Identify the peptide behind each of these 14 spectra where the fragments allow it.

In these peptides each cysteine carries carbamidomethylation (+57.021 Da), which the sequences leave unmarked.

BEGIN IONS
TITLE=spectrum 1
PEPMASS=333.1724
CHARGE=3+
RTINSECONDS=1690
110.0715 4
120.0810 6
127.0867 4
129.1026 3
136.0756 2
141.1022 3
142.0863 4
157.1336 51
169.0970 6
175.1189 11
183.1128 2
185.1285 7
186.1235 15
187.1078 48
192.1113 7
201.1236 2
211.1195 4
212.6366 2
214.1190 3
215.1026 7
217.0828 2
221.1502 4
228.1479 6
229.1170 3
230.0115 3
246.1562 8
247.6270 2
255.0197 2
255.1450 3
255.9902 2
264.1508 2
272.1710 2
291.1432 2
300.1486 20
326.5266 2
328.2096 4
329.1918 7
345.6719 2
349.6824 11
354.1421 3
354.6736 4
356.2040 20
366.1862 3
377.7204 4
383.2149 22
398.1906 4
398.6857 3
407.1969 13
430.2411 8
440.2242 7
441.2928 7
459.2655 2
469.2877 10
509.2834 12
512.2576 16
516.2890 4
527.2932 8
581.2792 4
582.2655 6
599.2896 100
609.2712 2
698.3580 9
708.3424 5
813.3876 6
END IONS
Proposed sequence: ALN[Deamidated]VSEHAR - 99%
Modified residues: deamidation on N3
Formula: C41H68N14O15
Calculated mass: 996.4989 Da
Matched intensity: 68%
From protein: Putative uncharacterized protein LINC02875 (LINC02875, Q86X59)
Order not shown by the fragments: A1-L2
Marked peaks: 175.1189 = y1; 246.1562 = y2; 383.2149 = y3; 192.1113 = y3^2+; 512.2576 = y4; 599.2896 = y5; 300.1486 = y5^2+; 698.3580 = y6; 349.6824 = y6^2+; 813.3876 = y7; 407.1969 = y7^2+; 185.1285 = b2; 366.1862 = y3-17; 247.6270 = y4-18^2+; 581.2792 = y5-18; 582.2655 = y5-17; 291.1432 = y5-18^2+; 398.1906 = y7-18^2+; 398.6857 = y7-17^2+; 157.1336 = a2; 169.0970 = VS-18 internal; 187.1078 = VS internal; 201.1236 = LN[Deamidated]-28 internal; 215.1026 = N[Deamidated]V internal; 217.0828 = SE internal; 229.1170 = LN[Deamidated] internal; 354.1421 = SEH internal; 110.0715 = immonium H

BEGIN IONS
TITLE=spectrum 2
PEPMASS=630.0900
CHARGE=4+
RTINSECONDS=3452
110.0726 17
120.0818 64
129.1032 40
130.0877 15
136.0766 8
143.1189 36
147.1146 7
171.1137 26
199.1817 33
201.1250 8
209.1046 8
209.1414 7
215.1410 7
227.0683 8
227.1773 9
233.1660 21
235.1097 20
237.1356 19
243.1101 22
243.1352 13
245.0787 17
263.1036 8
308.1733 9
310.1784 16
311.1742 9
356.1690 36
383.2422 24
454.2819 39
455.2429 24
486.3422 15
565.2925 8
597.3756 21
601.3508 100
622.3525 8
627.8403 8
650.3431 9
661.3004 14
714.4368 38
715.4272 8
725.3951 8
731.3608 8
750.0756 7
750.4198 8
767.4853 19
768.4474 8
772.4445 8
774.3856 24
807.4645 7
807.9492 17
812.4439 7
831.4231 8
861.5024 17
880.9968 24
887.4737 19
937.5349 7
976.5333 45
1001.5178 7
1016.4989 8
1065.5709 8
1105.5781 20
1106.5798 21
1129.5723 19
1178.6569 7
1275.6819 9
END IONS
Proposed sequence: IDM[Oxidation]ERLLGGQLGLEDFIFAHVK - 99%
Modified residues: oxidation on M3
Formula: C114H181N29O33S
Calculated mass: 2516.3097 Da
Matched intensity: 74%
From protein: PDZ domain-containing protein GIPC2 (GIPC2, Q8TF65)
Order not shown by the fragments: I1-R5, H20-V21
Marked peaks: 147.1146 = y1; 383.2422 = y3; 454.2819 = y4; 601.3508 = y5; 714.4368 = y6; 861.5024 = y7; 976.5333 = y8; 1105.5781 = y9; 1275.6819 = y11; 661.3004 = b5; 774.3856 = b6; 887.4737 = b7; 1001.5178 = b9; 1129.5723 = b10; 565.2925 = b10^2+; 650.3431 = b12^2+; 129.1032 = y1-18; 130.0877 = y1-17; 1065.5709 = b10-64; 1178.6569 = b11-64; 201.1250 = a2; 143.1189 = LG-28 internal; 171.1137 = LG internal; 199.1817 = LL-28 internal; 209.1046 = AH internal; 209.1414 = HV-28 internal; 215.1410 = LE-28 internal; 227.0683 = ED-18 internal; 227.1773 = LL internal; 235.1097 = DF-28 internal; 237.1356 = HV internal; 243.1101 = GGQ internal; 243.1352 = LE internal; 245.0787 = ED internal; 263.1036 = DF internal; 308.1733 = AHV internal; 455.2429 = FAHV internal; 110.0726 = immonium H; 120.0818 = immonium F; 1106.5798 = y9 isotope

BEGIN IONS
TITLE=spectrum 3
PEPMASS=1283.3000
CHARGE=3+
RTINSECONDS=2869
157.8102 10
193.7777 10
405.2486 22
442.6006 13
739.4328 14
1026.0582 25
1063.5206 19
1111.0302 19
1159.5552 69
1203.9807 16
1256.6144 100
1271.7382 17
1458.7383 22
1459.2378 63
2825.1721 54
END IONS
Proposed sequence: ALDEVTSSQPPPLPPPPPPAQETQEPSPILDSEETR as its M+1 isotope - 60%; or anything else - 40%
Marked peaks: 1111.0302 = y20^2+; 1159.5552 = y21^2+; 1256.6144 = y23^2+; 1458.7383 = y27^2+; 405.2486 = PPPL internal; 1459.2378 = y27^2+ isotope

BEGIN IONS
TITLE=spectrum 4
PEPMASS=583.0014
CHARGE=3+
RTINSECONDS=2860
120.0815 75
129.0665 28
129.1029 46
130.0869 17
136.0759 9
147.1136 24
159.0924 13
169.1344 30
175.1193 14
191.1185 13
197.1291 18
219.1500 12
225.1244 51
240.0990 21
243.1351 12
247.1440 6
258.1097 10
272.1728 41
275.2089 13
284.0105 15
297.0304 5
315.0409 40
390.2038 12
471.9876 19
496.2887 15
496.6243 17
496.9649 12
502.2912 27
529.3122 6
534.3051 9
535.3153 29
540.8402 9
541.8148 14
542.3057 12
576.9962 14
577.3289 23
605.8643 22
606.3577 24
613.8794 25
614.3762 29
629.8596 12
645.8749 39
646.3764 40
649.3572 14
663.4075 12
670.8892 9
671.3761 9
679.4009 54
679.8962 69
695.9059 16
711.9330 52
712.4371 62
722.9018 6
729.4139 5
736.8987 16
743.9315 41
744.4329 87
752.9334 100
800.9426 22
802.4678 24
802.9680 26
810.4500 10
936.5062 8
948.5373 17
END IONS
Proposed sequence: [Acetyl]-TVFFKTLRNHWKK - 99%
Modified residues: acetylation on the N-terminus
Formula: C84H127N23O18
Calculated mass: 1745.9729 Da
Matched intensity: 48%
From protein: Acylglycerol kinase, mitochondrial (AGK, Q53H12)
Order not shown by the fragments: T6-W11
Marked peaks: 147.1136 = y1; 275.2089 = y2; 541.8148 = y8^2+; 605.8643 = y9^2+; 679.4009 = y10^2+; 752.9334 = y11^2+; 502.2912 = y11^3+; 802.4678 = y12^2+; 535.3153 = y12^3+; 243.1351 = b2; 390.2038 = b3; 736.8987 = b11^2+; 800.9426 = b12^2+; 129.1029 = y1-18; 130.0869 = y1-17; 670.8892 = y10-17^2+; 743.9315 = y11-18^2+; 225.1244 = b2-18; 576.9962 = parent-18^3+; 577.3289 = parent-17^3+; 120.0815 = immonium F; 159.0924 = immonium W; 679.8962 = y10^2+ isotope; 802.9680 = y12^2+ isotope

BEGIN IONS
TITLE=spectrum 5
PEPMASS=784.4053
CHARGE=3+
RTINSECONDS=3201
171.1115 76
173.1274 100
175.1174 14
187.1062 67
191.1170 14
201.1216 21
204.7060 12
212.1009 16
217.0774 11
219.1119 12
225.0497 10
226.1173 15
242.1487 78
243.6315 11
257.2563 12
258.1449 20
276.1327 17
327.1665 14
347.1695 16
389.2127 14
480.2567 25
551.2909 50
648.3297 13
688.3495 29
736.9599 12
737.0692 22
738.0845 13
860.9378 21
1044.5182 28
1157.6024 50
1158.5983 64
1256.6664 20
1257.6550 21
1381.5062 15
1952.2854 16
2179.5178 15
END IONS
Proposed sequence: AVAFQNPQTHVIENLHAAAYR as its M+1 isotope - 90%
Modified residues: none
Formula: C105H160N32O30
Calculated mass: 2349.1978 Da
Matched intensity: 50%
From protein: Cytochrome b-c1 complex subunit 2, mitochondrial (UQCRC2, P22695)
Order not shown by the fragments: A1-V2, Q5-H10, E13-L15, A18-Y20
Marked peaks: 175.1174 = y1; 480.2567 = y4; 551.2909 = y5; 688.3495 = y6; 1044.5182 = y9; 1157.6024 = y10; 1256.6664 = y11; 171.1115 = b2; 242.1487 = b3; 389.2127 = b4; 327.1665 = PQT internal; 347.1695 = AFQ internal; 1158.5983 = y10 isotope

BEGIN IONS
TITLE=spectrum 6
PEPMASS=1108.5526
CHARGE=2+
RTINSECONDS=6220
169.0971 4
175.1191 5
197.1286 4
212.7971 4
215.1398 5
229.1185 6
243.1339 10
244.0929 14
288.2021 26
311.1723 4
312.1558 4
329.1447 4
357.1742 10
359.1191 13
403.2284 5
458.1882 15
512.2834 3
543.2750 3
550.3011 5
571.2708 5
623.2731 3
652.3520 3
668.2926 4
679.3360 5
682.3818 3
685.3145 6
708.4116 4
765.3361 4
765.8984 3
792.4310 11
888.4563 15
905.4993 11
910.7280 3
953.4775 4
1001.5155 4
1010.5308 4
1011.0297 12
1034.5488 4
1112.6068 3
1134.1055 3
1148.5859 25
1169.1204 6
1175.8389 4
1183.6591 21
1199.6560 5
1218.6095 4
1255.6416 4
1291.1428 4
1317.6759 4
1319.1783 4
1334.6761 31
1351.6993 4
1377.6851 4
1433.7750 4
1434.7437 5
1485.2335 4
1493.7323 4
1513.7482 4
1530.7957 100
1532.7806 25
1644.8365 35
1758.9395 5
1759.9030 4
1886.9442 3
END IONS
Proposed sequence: VDNELNPVWNEILEFDLR as its M+1 isotope - 90%
Modified residues: none
Formula: C100H151N25O32
Calculated mass: 2214.0957 Da
Matched intensity: 67%
From protein: Myoferlin (MYOF, Q9NZM1)
Order not shown by the fragments: V1-N3, P7-V8
Marked peaks: 175.1191 = y1; 288.2021 = y2; 403.2284 = y3; 550.3011 = y4; 679.3360 = y5; 792.4310 = y6; 905.4993 = y7; 1034.5488 = y8; 1148.5859 = y9; 1334.6761 = y10; 1530.7957 = y12; 765.8984 = y12^2+; 1644.8365 = y13; 1886.9442 = y15; 329.1447 = b3; 458.1882 = b4; 571.2708 = b5; 685.3145 = b6; 1513.7482 = y12-17; 668.2926 = b6-17; 765.3361 = b7-17; 543.2750 = a5; 197.1286 = PV internal; 215.1398 = EL-28 internal; 229.1185 = DL internal; 243.1339 = EL internal; 244.0929 = NE internal; 311.1723 = NPV internal; 357.1742 = NEL internal; 359.1191 = DNE internal

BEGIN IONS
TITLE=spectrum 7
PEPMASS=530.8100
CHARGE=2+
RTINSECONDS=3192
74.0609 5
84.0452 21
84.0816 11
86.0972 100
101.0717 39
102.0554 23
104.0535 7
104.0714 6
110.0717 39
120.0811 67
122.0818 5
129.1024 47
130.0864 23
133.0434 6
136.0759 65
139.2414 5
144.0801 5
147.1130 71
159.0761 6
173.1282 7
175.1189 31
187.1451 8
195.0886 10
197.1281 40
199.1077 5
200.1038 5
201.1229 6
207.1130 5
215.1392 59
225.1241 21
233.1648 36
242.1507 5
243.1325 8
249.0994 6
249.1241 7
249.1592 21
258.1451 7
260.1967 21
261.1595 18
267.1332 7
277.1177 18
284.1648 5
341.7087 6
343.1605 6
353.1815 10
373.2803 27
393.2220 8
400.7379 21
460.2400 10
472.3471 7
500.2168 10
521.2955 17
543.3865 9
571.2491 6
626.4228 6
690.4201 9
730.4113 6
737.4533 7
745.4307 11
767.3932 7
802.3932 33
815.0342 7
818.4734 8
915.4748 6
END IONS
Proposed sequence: EIQM[Oxidation]AVLLK - 99%
Modified residues: oxidation on M4
Formula: C47H85N11O14S
Calculated mass: 1059.5998 Da
Matched intensity: 47%
From protein: Proteasome assembly chaperone 2 (PSMG2, Q969U7)
Order not shown by the fragments: E1-I2
Marked peaks: 147.1130 = y1; 260.1967 = y2; 373.2803 = y3; 472.3471 = y4; 543.3865 = y5; 690.4201 = y6; 818.4734 = y7; 243.1325 = b2; 129.1024 = y1-18; 130.0864 = y1-17; 626.4228 = y6-64; 225.1241 = b2-18; 353.1815 = b3-18; 500.2168 = b4-18; 571.2491 = b5-18; 102.0554 = a1; 215.1392 = a2; 84.0452 = immonium E-18; 84.0816 = immonium K-17; 86.0972 = immonium L/I; 101.0717 = immonium Q; 104.0535 = immonium M

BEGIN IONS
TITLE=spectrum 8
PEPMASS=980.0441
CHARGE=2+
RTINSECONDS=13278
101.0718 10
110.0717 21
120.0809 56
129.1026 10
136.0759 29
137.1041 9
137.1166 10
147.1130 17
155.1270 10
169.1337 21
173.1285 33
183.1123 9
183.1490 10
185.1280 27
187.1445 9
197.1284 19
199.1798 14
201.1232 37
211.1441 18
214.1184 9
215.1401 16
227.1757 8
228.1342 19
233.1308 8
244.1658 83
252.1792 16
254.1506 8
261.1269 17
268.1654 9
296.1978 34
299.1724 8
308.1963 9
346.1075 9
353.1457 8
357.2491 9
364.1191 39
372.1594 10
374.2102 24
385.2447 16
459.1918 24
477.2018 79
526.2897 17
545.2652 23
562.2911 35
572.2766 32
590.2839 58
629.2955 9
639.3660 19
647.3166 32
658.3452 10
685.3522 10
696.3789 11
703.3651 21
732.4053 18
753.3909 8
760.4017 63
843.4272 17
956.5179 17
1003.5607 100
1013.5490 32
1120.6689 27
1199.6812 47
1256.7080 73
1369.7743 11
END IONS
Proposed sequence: ISEM[Oxidation]LLGPVPPSFAFLPK - 99%
Modified residues: oxidation on M4
Formula: C94H147N19O24S
Calculated mass: 1958.0587 Da
Matched intensity: 67%
From protein: tRNA-dihydrouridine(47) synthase [NAD(P)(+)]-like (DUS3L, Q96G46)
Order not shown by the fragments: I1-S2, E3-M4, P8-V9, P10-F15
Marked peaks: 147.1130 = y1; 244.1658 = y2; 357.2491 = y3; 1003.5607 = y9; 1199.6812 = y11; 1256.7080 = y12; 1369.7743 = y13; 201.1232 = b2; 477.2018 = b4; 590.2839 = b5; 703.3651 = b6; 956.5179 = b9; 129.1026 = y1-18; 183.1123 = b2-18; 459.1918 = b4-18; 526.2897 = b5-64; 572.2766 = b5-18; 685.3522 = b6-18; 173.1285 = a2; 562.2911 = a5; 169.1337 = PV-28 internal; 183.1490 = LP-28 internal; 197.1284 = PV internal; 199.1798 = LL-28 internal; 211.1441 = LP internal; 227.1757 = LL internal; 233.1308 = M[Oxidation]L-28 internal; 254.1506 = GPV internal; 261.1269 = M[Oxidation]L internal; 268.1654 = LGP internal; 346.1075 = SEM[Oxidation]-18 internal; 364.1191 = SEM[Oxidation] internal; 374.2102 = M[Oxidation]LL internal; 647.3166 = PPSFAF internal; 120.0809 = immonium F

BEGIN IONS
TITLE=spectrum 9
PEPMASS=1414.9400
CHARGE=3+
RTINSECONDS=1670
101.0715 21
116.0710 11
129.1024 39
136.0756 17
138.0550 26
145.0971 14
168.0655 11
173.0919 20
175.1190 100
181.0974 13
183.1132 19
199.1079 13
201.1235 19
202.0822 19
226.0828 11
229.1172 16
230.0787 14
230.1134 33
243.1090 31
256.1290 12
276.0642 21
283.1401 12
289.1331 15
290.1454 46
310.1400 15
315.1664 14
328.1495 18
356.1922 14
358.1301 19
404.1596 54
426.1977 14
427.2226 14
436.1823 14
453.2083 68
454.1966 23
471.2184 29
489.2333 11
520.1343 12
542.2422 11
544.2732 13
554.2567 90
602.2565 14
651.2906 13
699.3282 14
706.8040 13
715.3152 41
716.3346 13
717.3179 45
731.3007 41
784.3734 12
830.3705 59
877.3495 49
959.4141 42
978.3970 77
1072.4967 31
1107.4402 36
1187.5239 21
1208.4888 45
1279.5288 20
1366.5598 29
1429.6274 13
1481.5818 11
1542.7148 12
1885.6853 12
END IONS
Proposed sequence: KCDPTEVELDNQIVTATQSNICDEDSATETCYTYDR as its M+1 isotope - 75%; or KCDPTEVELDNQIVTATQSN[Deamidated]ICDEDSATETCYTYDR - 10%; or KCDPTEVELDNQIVTATQ[Deamidated]SNICDEDSATETCYTYDR - 5%
From protein: Immunoglobulin J chain (JCHAIN, P01591)
Marked peaks for the first candidate: 175.1190 = y1; 290.1454 = y2; 453.2083 = y3; 554.2567 = y4; 717.3179 = y5; 877.3495 = y6; 978.3970 = y7; 1107.4402 = y8; 1208.4888 = y9; 1279.5288 = y10; 1366.5598 = y11; 1481.5818 = y12; 1885.6853 = y15; 289.1331 = b2; 404.1596 = b3; 602.2565 = b5; 731.3007 = b6; 830.3705 = b7; 959.4141 = b8; 1072.4967 = b9; 1187.5239 = b10; 651.2906 = b11^2+; 1429.6274 = b12; 715.3152 = b12^2+; 1542.7148 = b13; 436.1823 = y3-17; 706.8040 = b12-17^2+; 145.0971 = TA-28 internal; 173.0919 = TA internal; 181.0974 = PT-18 internal; 183.1132 = VT-18 internal; 199.1079 = PT internal; 201.1235 = VT internal; 202.0822 = SN internal; 229.1172 = EV internal; 230.0787 = DN internal; 230.1134 = TQ internal; 243.1090 = NQ internal; 276.0642 = CD internal; 310.1400 = PTE-18 internal; 315.1664 = SNI internal; 328.1495 = PTE internal; 356.1922 = NQI internal; 471.2184 = LDNQ internal; 520.1343 = CDED internal; 101.0715 = immonium Q; 136.0756 = immonium Y

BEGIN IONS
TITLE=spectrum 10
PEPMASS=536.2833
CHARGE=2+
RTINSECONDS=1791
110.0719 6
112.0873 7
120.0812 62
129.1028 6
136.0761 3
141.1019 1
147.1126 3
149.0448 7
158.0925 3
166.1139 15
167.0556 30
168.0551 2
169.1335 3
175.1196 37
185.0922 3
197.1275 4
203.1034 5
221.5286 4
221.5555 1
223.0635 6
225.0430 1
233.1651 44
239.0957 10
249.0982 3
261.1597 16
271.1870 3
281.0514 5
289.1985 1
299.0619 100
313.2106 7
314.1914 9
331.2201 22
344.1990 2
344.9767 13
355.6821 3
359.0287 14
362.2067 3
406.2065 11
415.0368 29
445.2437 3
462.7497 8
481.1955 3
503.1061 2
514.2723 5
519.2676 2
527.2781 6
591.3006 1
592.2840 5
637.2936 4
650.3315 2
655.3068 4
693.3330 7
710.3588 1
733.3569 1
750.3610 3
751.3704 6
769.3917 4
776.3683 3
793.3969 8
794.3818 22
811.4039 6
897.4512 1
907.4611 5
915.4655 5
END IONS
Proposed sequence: FLTTYDRR - 99%
Modified residues: none
Formula: C48H74N14O14
Calculated mass: 1070.5509 Da
Matched intensity: 50%
From protein: Phosphatidylinositol 5-phosphate 4-kinase type-2 beta (PIP4K2B, P78356)
Order not shown by the fragments: T4-D6
Marked peaks: 175.1196 = y1; 331.2201 = y2; 710.3588 = y5; 355.6821 = y5^2+; 811.4039 = y6; 406.2065 = y6^2+; 462.7497 = y7^2+; 261.1597 = b2; 362.2067 = b3; 897.4512 = b7; 158.0925 = y1-17; 313.2106 = y2-18; 314.1914 = y2-17; 591.3006 = y4-18; 592.2840 = y4-17; 693.3330 = y5-17; 793.3969 = y6-18; 794.3818 = y6-17; 907.4611 = y7-17; 344.1990 = b3-18; 445.2437 = b4-18; 233.1651 = a2; 527.2781 = parent-18^2+; 185.0922 = TT-18 internal; 203.1034 = TT internal; 481.1955 = TTYD internal; 112.0873 = immonium R-17; 120.0812 = immonium F; 136.0761 = immonium Y

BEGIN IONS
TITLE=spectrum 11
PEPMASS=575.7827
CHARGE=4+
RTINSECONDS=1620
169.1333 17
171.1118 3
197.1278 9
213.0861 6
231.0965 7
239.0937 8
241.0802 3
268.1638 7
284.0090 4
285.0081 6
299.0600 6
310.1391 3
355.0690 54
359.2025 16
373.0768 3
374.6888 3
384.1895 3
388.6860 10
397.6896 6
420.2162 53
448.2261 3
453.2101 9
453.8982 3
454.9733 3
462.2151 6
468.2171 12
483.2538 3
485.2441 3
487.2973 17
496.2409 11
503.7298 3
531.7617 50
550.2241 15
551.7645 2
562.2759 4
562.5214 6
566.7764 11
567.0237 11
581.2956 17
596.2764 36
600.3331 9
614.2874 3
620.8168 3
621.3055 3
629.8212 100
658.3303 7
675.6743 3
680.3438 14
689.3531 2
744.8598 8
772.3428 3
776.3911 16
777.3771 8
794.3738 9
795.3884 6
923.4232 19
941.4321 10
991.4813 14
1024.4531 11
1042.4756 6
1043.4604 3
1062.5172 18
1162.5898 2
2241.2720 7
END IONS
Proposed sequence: EEARQPTETPVASQSSDKPSR - 99%
Modified residues: none
Formula: C93H154N30O38
Calculated mass: 2299.1040 Da
Matched intensity: 70%
From protein: Cell division cycle-associated protein 3 (CDCA3, Q99618)
Order not shown by the fragments: E1-Q5, S13-Q14, S16-D17, P19-R21
Marked peaks: 359.2025 = y3; 487.2973 = y4; 689.3531 = y6; 776.3911 = y7; 991.4813 = y9; 496.2409 = y9^2+; 1062.5172 = y10; 531.7617 = y10^2+; 581.2956 = y11^2+; 629.8212 = y12^2+; 420.2162 = y12^3+; 680.3438 = y13^2+; 453.8982 = y13^3+; 744.8598 = y14^2+; 795.3884 = y15^2+; 614.2874 = b5; 941.4321 = b8; 1042.4756 = b9; 620.8168 = y12-18^2+; 621.3055 = y12-17^2+; 241.0802 = b2-18; 468.2171 = b4-18; 596.2764 = b5-18; 794.3738 = b7-18; 397.6896 = b7-18^2+; 923.4232 = b8-18; 462.2151 = b8-18^2+; 231.0965 = a2; 169.1333 = PV-28 internal; 171.1118 = VA internal; 197.1278 = PV internal; 268.1638 = PVA internal; 483.2538 = PVASQ internal; 485.2441 = EARQ internal

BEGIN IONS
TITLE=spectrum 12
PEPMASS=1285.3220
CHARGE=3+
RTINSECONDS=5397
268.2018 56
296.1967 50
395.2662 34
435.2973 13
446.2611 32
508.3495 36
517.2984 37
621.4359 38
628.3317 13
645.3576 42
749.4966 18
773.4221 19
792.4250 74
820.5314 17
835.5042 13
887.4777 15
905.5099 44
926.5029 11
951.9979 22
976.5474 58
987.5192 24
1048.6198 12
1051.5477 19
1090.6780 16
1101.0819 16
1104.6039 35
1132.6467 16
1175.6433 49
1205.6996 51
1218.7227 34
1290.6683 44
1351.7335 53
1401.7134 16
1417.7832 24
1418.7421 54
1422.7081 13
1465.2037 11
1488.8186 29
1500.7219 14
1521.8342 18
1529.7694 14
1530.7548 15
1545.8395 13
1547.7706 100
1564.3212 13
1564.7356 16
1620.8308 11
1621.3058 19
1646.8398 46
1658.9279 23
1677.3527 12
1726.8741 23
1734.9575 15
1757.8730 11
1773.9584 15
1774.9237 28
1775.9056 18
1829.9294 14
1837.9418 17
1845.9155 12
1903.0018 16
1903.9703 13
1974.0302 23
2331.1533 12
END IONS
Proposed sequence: [Acetyl]-M[Oxidation]LVVLLQANRDPDAGIDEAQVEQDAQALFQAGELK - 90%
Modified residues: acetylation on the N-terminus and oxidation on M1
Formula: C166H269N45O58S
Calculated mass: 3852.9204 Da
Matched intensity: 39%
From protein: Annexin A5 (ANXA5, P08758)
Order not shown by the fragments: M1-V3, V4-D13, A14-Q20, E22-Q23, G32-K35
Marked peaks: 446.2611 = y4; 517.2984 = y5; 645.3576 = y6; 792.4250 = y7; 905.5099 = y8; 976.5474 = y9; 1104.6039 = y10; 1175.6433 = y11; 1290.6683 = y12; 1547.7706 = y14; 1646.8398 = y15; 2331.1533 = y22; 1726.8741 = y32^2+; 628.3317 = y6-17; 1401.7134 = y13-17; 1529.7694 = y14-18; 1530.7548 = y14-17; 1757.8730 = y16-17

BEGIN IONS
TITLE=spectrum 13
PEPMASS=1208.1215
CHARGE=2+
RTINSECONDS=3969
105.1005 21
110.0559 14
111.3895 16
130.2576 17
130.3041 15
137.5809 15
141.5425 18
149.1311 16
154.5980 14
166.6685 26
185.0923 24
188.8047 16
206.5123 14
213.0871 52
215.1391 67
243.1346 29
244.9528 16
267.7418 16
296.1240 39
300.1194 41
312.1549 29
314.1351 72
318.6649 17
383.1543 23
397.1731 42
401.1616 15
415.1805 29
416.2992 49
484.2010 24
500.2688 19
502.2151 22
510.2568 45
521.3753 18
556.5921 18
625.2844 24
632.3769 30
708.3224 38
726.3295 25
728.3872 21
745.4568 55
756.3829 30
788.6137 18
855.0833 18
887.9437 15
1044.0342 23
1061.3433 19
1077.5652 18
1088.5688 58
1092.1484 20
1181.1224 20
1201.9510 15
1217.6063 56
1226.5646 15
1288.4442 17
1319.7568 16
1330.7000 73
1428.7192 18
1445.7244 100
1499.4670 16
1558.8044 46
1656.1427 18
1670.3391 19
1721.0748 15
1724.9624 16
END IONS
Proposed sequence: EISPDTTLLDLQ[Deamidated]NNDISELRK - 90%
Modified residues: deamidation on Q12
Formula: C102H171N27O40
Calculated mass: 2414.2177 Da
Matched intensity: 46%
From protein: Biglycan (BGN, P21810)
Order not shown by the fragments: E1-I2, S3-L8, N13-D15, S17-E18, L19-K21
Marked peaks: 416.2992 = y3; 632.3769 = y5; 745.4568 = y6; 1088.5688 = y9; 1217.6063 = y10; 1330.7000 = y11; 1445.7244 = y12; 1558.8044 = y13; 243.1346 = b2; 312.1549 = b3-18; 625.2844 = b6-18; 726.3295 = b7-18; 215.1391 = a2; 296.1240 = PDT-18 internal; 300.1194 = SPD internal; 314.1351 = PDT internal; 415.1805 = PDTT internal

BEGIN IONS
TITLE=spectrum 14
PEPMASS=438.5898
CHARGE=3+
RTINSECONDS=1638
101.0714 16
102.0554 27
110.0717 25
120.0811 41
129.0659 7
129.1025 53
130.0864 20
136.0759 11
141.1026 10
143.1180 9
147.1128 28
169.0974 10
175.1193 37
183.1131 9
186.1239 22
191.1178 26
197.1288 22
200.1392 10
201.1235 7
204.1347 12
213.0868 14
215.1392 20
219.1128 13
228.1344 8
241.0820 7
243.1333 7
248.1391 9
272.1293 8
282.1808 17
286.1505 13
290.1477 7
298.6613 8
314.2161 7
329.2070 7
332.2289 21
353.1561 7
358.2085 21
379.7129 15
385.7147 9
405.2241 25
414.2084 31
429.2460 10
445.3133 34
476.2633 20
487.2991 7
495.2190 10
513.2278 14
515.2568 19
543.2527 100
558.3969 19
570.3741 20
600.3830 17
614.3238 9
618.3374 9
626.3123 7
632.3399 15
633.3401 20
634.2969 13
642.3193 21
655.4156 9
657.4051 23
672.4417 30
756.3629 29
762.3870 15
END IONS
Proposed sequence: ERRQ[Deamidated]ANLLKGK - 60%; or ERRQAN[Deamidated]LLKGK - 25%; or ERRQANLLKGK as its M+1 isotope - 5%
From protein: Exonuclease 1 (EXO1, Q9UQ84)
Marked peaks for the first candidate: 147.1128 = y1; 204.1347 = y2; 332.2289 = y3; 445.3133 = y4; 558.3969 = y5; 672.4417 = y6; 286.1505 = b2; 129.1025 = y1-18; 130.0864 = y1-17; 186.1239 = y2-18; 314.2161 = y3-18; 655.4156 = y6-17; 102.0554 = a1

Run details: Source species: Homo sapiens. Protein cleavage by trypsin. Dissociation method: HCD.